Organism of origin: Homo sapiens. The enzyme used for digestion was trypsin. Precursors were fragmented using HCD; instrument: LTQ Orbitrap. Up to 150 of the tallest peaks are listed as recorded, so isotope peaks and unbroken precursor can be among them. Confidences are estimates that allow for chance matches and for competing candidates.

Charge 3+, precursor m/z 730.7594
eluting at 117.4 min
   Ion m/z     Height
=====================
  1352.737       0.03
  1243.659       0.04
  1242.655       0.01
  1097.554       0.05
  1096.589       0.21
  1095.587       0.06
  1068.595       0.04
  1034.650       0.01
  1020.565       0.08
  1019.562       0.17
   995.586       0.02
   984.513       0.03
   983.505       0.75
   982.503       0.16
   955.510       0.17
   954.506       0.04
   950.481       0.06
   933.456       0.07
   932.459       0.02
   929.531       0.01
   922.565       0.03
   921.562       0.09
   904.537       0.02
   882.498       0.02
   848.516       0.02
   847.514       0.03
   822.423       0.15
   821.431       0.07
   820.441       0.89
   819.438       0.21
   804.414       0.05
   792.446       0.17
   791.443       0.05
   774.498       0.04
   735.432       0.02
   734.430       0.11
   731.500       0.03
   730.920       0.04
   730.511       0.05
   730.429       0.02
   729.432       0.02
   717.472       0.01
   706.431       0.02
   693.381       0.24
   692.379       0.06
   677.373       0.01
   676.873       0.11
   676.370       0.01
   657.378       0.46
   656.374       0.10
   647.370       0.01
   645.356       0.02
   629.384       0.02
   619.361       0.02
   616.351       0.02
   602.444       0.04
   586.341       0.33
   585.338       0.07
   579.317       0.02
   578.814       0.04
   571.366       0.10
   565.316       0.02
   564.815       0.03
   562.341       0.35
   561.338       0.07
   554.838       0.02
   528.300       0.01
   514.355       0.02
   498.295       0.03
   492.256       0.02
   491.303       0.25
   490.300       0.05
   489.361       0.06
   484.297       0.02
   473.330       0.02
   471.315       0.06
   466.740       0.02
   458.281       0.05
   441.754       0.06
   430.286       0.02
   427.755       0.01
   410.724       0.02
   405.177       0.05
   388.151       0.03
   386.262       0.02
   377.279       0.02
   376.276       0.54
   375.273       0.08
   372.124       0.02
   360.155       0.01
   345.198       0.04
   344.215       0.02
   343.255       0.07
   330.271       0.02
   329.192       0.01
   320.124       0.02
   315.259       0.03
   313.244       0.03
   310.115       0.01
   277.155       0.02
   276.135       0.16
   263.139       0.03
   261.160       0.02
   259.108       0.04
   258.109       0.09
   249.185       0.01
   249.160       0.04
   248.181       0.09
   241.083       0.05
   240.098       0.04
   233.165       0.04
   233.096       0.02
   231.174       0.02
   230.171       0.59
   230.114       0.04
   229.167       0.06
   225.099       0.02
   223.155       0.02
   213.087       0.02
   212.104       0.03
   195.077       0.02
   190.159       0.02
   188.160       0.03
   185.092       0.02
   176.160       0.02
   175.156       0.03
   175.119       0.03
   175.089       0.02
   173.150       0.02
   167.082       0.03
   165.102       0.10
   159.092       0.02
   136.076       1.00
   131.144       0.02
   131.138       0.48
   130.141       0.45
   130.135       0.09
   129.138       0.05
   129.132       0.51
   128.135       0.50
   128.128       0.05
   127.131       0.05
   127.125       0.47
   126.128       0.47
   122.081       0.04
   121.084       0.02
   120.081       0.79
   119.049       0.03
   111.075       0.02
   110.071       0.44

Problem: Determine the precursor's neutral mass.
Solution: The neutral mass is 2189.256 Da, from (m/z − 1.00728) × 3.

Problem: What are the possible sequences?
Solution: (tmt)-DILYIGDHIFGDILK(tmt) 99%

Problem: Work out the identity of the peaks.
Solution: y1 = 376.276, y2 = 489.361, y3 = 602.444, y4 = 717.472, y5 = 774.498, y6 = 921.562, y7 = 1034.650, b1 = 345.198, b2 = 458.281, b3 = 571.366, b4 = 734.430, b5 = 847.514, b6 = 904.537, b7 = 1019.562, b8++ = 578.814, a2 = 430.286, a4 = 706.431, internal GDH = 310.115, internal FGD = 320.124, imm H = 110.071, imm F = 120.081, imm Y = 136.076, tag ion = 230.171, reporter ion = 126.128, reporter ion = 127.125, reporter ion = 127.131, reporter ion = 128.128, reporter ion = 128.135, reporter ion = 129.132, reporter ion = 129.138, reporter ion = 130.135, reporter ion = 130.141, reporter ion = 131.138, reporter ion = 131.144, imm H isotope = 111.075, imm F isotope = 121.084, tag ion isotope = 231.174, y1 isotope = 377.279, b8++ isotope = 579.317, b4 isotope = 735.432, b5 isotope = 848.516, y6 isotope = 922.565, b7 isotope = 1020.565
Further peaks fit a co-eluting peptide: (tmt)-LQDAYYIFQEMADK(tmt)/3 at m/z 731.72, with b2 = 471.315, y2 = 491.303, y3 = 562.341, b3 = 586.341, b4 = 657.378, y4 = 693.381, b5 = 820.441, y5 = 822.423, y6 = 950.481, b6 = 983.505, b7 = 1096.589, y7 = 1097.554, b8 = 1243.659